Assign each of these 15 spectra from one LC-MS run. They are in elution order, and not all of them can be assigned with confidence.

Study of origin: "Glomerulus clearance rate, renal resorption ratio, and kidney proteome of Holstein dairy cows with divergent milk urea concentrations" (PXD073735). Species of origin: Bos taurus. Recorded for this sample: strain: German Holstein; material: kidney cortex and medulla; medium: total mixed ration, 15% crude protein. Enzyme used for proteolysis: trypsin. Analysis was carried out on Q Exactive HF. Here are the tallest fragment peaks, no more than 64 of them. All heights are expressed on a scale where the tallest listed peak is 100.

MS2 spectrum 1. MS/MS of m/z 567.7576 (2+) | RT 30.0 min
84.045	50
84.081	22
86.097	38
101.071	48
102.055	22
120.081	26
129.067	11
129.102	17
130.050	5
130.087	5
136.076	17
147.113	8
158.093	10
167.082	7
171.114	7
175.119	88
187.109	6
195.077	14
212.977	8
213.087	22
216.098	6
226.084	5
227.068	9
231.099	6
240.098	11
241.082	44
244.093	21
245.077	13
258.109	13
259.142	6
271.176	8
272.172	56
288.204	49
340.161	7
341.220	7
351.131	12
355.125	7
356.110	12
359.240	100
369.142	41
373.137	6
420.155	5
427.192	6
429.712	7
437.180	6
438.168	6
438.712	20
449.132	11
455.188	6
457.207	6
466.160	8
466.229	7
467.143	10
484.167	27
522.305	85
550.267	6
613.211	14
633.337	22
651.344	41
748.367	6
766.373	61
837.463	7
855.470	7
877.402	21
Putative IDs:
* EE(-h2o)QDEYALR (0.50)
* E(-h2o)EQDEYALR (0.35)
Same sequence; the site is what is uncertain.
Peak assignments (first sequence): 359.24 y3; 175.12 y1; 522.31 y4; 766.37 y6; 84.05 imm(E-H2O); 288.20 y2; 101.07 imm(Q); 241.08 b2; 651.34 y5; 369.14 b3; 86.10 imm(L/I); 484.17 b4; 213.09 a2; 102.06 a1; 633.34 y5-H2O; 244.09 internal QD; 877.40 y7-NH3; 438.71 y7-H2O++; 136.08 imm(Y); 613.21 b5; 245.08 internal DE; 351.13 b3-H2O; 240.10 internal E(-h2o)Q; 467.14 b4-NH3; 158.09 y1-NH3; 227.07 internal DE-H2O; 466.16 b4-H2O; 271.18 y2-NH3; 355.13 internal E(-h2o)QD; 216.10 internal QD-CO; 373.14 internal QDE; 748.37 y6-H2O

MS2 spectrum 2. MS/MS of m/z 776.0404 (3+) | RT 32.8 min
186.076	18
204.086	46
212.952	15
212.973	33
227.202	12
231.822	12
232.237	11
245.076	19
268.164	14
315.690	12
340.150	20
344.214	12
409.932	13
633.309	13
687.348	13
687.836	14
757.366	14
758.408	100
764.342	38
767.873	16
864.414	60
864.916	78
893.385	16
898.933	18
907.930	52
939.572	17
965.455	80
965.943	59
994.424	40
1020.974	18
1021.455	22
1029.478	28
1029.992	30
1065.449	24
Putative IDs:
* GPLQDSPAADASGRPSTSASPAER via the M+1 peak (0.60)
Peak assignments: 965.46 y20++; 864.92 y18++ iso1; 864.41 y18++; 907.93 y19++; 1029.48 y21++; 898.93 y19-H2O++; 1020.97 y21-NH3++; 268.16 b3; 687.35 y14++

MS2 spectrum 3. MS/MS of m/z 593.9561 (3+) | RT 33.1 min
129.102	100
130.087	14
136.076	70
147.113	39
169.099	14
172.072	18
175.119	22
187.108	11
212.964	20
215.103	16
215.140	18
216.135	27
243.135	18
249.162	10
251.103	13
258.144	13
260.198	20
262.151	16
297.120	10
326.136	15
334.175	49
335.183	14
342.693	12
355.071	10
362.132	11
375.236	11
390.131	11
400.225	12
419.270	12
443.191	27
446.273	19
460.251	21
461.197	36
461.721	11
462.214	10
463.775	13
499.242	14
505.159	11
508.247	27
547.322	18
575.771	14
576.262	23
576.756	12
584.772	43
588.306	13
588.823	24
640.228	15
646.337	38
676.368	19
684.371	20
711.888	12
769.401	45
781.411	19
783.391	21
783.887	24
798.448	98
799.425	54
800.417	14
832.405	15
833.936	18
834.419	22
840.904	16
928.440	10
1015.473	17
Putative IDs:
* VDE(-h2o)YDYSKPIQGQQK (0.85)
Peak assignments: 129.10 y1-H2O; 798.45 y7; 136.08 imm(Y); 147.11 y1; 646.34 y11++; 588.82 y10++; 783.89 y13++ iso1; 783.39 y13++; 460.25 y4; 684.37 y6-NH3; 840.90 y14++; 215.10 b2; 326.14 b3; 130.09 y1-NH3; 588.31 y5; 258.14 y2-NH3; 463.78 y8++; 390.13 internal DE(-h2o)Y; 187.11 a2; 505.16 internal DE(-h2o)YD

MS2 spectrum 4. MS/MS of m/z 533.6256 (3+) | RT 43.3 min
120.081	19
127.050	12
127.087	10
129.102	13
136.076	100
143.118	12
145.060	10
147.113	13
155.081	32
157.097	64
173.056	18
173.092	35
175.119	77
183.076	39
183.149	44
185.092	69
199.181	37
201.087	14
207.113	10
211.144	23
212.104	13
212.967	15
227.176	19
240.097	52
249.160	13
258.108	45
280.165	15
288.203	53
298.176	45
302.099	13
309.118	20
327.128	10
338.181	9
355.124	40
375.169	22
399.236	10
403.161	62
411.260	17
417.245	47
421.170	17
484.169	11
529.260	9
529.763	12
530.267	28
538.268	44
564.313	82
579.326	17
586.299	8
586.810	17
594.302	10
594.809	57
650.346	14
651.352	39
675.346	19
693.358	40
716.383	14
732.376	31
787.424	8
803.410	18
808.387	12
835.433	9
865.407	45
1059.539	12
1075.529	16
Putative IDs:
* SPILLGSQAH(ox)QIYR (0.70)
Peak assignments: 136.08 imm(Y); 175.12 y1; 185.09 b2; 157.10 a2; 594.81 y10++; 298.18 b3; 538.27 y9++; 651.35 y11++; 732.38 y5; 803.41 y6; 579.33 y4; 411.26 b4; 1075.53 y9; 280.17 b3-H2O; 529.76 y9-H2O++ iso1; 338.18 y2; 529.26 y9-H2O++; 586.30 y10-NH3++

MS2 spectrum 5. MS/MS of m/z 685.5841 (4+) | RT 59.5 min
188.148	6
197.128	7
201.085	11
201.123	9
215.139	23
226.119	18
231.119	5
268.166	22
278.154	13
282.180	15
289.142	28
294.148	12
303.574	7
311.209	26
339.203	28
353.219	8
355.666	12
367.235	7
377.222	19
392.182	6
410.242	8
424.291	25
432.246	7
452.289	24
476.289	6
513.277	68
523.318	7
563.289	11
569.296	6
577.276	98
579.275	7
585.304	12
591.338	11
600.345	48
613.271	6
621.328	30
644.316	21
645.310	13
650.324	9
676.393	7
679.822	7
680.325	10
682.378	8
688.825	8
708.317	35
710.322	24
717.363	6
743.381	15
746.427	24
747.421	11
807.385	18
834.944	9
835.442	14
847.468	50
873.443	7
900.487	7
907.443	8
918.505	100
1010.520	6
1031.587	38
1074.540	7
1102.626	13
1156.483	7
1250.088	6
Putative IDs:
* TITSQWKEEDASLSSPAVVMPTM(ox)GR via the M+2 peak (0.85)
Peak assignments: 577.28 y5; 513.28 y5-CH4SO; 708.32 y6; 289.14 y5++; 215.14 b2; 268.17 internal PAV; 644.32 y6-CH4SO; 807.39 y7; 645.31 b11++; 680.33 b12-H2O++ iso1; 688.83 b12++; 907.44 b17-H2O++; 367.24 internal PAVV; 1074.54 y10; 679.82 b12-H2O++; 197.13 b2-H2O; 717.36 b6

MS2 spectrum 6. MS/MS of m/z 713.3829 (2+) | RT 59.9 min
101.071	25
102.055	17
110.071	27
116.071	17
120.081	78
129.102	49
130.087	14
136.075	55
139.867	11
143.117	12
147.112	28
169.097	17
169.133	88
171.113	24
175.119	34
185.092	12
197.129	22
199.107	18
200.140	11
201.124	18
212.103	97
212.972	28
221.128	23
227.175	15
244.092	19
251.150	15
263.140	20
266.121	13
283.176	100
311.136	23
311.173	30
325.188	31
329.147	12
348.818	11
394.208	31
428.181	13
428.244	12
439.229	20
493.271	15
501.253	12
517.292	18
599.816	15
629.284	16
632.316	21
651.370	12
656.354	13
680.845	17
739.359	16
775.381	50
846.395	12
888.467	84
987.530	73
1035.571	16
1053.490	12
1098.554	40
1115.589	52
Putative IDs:
* GGPVQVLE(me)DQELK (0.90)
Peak assignments: 283.18 a4; 212.10 b3; 888.47 y7; 987.53 y8; 1115.59 y9; 775.38 y6; 129.10 y1-H2O; 1098.55 y9-NH3; 325.19 internal PVQ; 311.17 b4; 147.11 y1; 101.07 imm(Q); 632.32 y5; 439.23 b5; 517.29 y4; 102.06 imm(E); 130.09 y1-NH3; 656.35 y11++; 651.37 b7

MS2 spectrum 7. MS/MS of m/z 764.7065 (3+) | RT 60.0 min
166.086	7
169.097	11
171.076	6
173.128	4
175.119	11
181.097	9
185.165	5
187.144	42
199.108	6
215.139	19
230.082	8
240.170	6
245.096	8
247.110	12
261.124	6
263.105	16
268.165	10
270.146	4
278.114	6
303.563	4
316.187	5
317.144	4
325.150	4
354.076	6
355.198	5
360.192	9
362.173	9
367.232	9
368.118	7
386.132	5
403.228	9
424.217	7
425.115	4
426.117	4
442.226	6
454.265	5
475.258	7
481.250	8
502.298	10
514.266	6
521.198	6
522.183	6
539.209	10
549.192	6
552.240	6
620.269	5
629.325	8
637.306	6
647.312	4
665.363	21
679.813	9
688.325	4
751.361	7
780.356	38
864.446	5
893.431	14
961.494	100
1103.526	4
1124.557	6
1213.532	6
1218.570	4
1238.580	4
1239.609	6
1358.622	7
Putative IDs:
* TITSQWKEEDASLSSPAVVM(ox)P (0.90)
Peak assignments: 187.14 a2; 780.36 b14-NH3++; 215.14 b2; 263.11 y2; 268.17 internal PAV; 367.23 internal PAVV; 362.17 y3; 679.81 b12-H2O++; 629.33 y6; 245.10 y2-H2O; 1358.62 b12-H2O; 514.27 internal PAVVM(ox); 199.11 y2-CH4SO; 355.20 internal SPAV; 316.19 b3; 1103.53 b9; 1218.57 b10; 317.14 internal TSQ

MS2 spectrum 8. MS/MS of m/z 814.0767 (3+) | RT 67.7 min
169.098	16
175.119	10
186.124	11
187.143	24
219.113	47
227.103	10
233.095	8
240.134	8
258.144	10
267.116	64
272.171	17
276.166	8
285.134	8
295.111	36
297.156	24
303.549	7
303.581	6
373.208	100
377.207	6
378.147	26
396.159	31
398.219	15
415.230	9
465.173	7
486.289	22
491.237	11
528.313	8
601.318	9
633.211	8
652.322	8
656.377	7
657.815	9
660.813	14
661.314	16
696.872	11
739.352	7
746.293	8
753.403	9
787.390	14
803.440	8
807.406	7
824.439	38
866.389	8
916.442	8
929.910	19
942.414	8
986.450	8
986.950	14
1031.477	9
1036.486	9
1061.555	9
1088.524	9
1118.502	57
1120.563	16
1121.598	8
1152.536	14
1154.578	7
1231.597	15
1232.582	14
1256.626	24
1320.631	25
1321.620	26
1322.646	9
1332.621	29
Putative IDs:
* FHILNQAPAQPASDM(ox)FQLE(me)PR (0.90)
Peak assignments: 824.44 b7; 1320.63 y11; 1256.63 y11-CH4SO; 272.17 y2; 661.31 y11++ iso1; 398.22 b3; 660.81 y11++; 1152.54 y9; 175.12 y1; 415.23 y3; 753.40 b6; 528.31 y4; 285.13 b2; 803.44 y6; 807.41 b7-NH3; 656.38 y5; 377.21 b6++

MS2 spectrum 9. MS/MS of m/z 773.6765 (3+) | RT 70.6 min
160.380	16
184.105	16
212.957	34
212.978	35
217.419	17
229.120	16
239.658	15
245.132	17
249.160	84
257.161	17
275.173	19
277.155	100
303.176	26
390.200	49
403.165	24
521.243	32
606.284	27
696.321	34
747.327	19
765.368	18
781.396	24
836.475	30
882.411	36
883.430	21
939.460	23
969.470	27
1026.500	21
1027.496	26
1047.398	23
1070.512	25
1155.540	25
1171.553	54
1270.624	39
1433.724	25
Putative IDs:
* C(pam)LDASSVDDSVESSAFIMDQK via the M+1 peak (0.90)
Peak assignments: 390.20 y3; 521.24 y4; 1027.50 y9 iso1; 1155.54 y10; 781.40 y6; 403.17 b3; 939.46 y8; 1026.50 y9; 747.33 b7; 275.17 y2; 257.16 y2-H2O

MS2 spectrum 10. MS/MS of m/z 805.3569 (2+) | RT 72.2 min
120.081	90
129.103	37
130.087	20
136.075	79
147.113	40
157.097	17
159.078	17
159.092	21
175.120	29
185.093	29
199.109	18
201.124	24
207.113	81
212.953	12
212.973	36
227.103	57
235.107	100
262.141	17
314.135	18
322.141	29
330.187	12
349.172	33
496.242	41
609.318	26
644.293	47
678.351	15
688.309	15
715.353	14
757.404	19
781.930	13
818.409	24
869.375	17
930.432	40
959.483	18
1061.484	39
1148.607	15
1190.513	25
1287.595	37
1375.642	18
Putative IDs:
* YASPEMC(pam)FLFSDK via the M+1 peak (0.99)
Peak assignments: 235.11 b2; 120.08 imm(F); 207.11 a2; 136.08 imm(Y); 227.10 internal PE; 644.29 y10++; 496.24 y4; 147.11 y1; 930.43 y7; 1061.48 y8; 1287.60 y10; 129.10 y1-H2O; 349.17 y3; 322.14 b3; 185.09 internal SP; 609.32 y5; 1190.51 y9; 130.09 y1-NH3; 314.14 internal SPE; 199.11 internal PE-CO; 157.10 internal SP-CO; 159.08 internal AS; 262.14 y2

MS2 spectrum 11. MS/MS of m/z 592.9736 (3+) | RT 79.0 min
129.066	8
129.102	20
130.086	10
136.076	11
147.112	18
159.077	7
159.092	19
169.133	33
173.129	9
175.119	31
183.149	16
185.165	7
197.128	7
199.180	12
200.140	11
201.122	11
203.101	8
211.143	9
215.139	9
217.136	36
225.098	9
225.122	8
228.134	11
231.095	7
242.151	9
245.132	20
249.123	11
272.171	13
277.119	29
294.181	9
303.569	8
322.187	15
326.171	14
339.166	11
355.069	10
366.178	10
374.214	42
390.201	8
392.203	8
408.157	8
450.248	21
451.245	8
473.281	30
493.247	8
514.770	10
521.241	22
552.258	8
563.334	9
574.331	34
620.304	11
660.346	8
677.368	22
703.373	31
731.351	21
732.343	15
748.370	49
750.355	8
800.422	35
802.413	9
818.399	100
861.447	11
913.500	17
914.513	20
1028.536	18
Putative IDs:
* IMFEINPLDETVAQR via the M+1 peak (0.99)
Peak assignments: 818.40 y7; 748.37 b6; 374.21 y3; 217.14 a2; 574.33 y5; 175.12 y1; 703.37 y6; 473.28 y4; 277.12 internal FE; 521.24 b4; 731.35 b6-NH3; 245.13 b2; 1028.54 y9; 183.15 internal PL-CO; 326.17 internal PLD; 249.12 internal FE-CO; 228.13 internal IN; 200.14 internal IN-CO; 201.12 internal TV; 514.77 y9++; 211.14 internal PL; 173.13 internal TV-CO; 390.20 internal FEI; 392.20 b3; 408.16 internal MFE; 493.25 a4; 203.10 internal ET-CO; 231.10 internal ET

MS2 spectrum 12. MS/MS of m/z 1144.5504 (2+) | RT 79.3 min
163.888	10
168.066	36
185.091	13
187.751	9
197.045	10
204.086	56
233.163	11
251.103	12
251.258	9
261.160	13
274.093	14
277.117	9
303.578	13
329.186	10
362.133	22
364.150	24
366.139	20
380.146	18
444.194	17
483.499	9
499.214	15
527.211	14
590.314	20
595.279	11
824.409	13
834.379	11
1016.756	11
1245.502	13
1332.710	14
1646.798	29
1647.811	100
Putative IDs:
* YSEFLPSMQSAQDLVTQVDK via the M+2 peak (0.40)
* YSEFLPSMQ(deam)SAQDLVTQVDK via the M+1 peak (0.25)
* YSEFLPSMQSAQ(deam)DLVTQVDK via the M+1 peak (0.25)
Either deamidation, or the instrument picked a heavier isotope.
Peak assignments (first sequence): 1647.81 y15 iso1; 1646.80 y15; 362.13 b3-H2O; 590.31 y5; 380.15 b3; 527.21 b4; 251.10 b2

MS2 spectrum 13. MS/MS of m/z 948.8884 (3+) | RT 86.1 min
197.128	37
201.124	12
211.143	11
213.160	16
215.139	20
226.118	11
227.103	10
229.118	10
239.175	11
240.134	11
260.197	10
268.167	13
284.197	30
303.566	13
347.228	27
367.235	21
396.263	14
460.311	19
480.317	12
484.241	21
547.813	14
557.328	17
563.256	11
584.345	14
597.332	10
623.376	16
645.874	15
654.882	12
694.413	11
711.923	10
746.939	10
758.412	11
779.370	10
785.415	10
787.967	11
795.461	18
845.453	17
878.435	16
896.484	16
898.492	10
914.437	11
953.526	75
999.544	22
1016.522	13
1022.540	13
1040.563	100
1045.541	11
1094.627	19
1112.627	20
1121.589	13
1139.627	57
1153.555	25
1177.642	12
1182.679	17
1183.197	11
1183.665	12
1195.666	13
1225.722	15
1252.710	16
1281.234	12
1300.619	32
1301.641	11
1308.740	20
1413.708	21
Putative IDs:
* VAIPVPGLKPEYLTLLVSGTTAYISLK via the M+1 peak (0.90)
Peak assignments: 1040.56 y10; 953.53 y9; 1139.63 y11; 284.20 b3; 347.23 y3; 367.24 internal VPGL; 460.31 y4; 795.46 y7; 1182.68 y22++; 623.38 y5; 1252.71 y12; 396.26 internal PGLK; 1022.54 y10-H2O; 268.17 internal PGL; 1183.67 b23-H2O++; 480.32 b5; 787.97 b15-NH3++; 694.41 y6; 260.20 y2

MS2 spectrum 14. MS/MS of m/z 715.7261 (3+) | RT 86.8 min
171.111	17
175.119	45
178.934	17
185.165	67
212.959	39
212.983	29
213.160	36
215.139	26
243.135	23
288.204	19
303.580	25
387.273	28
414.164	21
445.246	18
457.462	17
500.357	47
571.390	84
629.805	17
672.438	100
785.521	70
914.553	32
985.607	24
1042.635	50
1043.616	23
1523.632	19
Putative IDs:
* LVSYYLEAYGAELTALVLR via the M+1 peak (0.99)
Peak assignments: 672.44 y6; 571.39 y5; 785.52 y7; 185.17 a2; 1042.64 y10; 500.36 y4; 175.12 y1; 213.16 b2; 387.27 y3; 215.14 internal LT; 985.61 y9; 243.14 internal LE; 414.16 internal SYY; 288.20 y2; 445.25 b4-H2O

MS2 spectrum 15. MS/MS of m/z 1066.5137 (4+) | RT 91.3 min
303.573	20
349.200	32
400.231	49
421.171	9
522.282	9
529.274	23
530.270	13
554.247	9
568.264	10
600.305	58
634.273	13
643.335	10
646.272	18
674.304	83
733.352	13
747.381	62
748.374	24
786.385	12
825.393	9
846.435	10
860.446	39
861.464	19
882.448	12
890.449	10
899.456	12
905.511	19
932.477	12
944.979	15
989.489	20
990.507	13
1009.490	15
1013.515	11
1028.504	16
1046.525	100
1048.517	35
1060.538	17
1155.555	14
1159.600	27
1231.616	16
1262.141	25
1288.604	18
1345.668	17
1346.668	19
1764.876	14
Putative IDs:
* GLSQAFELDQQAFSAGLN(deam)QAIAFTGDAYDAIGELFAEQPR via the M+2 peak (0.55)
* GLSQAFELDQQAFSAGLNQAIAFTGDAYDAIGELFAEQPR via the M+3 peak (0.15)
* GLSQAFELDQQAFSAGLNQ(deam)AIAFTGDAYDAIGELFAEQPR via the M+2 peak (0.15)
Either deamidation, or the instrument picked a heavier isotope.
Peak assignments (first sequence): 1046.53 y9; 747.38 y6; 600.31 y5; 400.23 y3; 860.45 y7; 1159.60 y10; 529.27 y4; 989.49 y8; 1346.67 y12 iso1; 1288.60 b12; 1345.67 y12; 1028.50 y9-H2O; 1764.88 y33++; 733.35 b7; 846.44 b8; 421.17 internal FTGD